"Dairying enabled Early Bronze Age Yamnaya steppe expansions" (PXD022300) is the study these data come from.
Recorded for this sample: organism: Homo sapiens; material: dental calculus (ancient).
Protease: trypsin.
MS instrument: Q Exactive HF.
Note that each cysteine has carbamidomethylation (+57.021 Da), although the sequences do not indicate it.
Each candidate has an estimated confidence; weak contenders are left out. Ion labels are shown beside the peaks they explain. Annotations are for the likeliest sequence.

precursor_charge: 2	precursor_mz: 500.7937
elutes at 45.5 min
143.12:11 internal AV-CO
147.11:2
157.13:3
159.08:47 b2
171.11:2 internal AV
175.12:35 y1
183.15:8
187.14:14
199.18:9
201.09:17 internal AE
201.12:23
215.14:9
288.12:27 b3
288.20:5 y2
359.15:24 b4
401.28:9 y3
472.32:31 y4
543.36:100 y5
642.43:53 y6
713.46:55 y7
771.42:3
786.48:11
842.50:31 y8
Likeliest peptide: SAEAVAALLR - very strong, 99%
Mods: none; Calculated mass: 999.5713 Da; Backbone bonds with an ion: 8 of 9; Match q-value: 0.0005; Measured neutral mass: 999.573 Da; Residues whose order the peaks leave open: S1-A2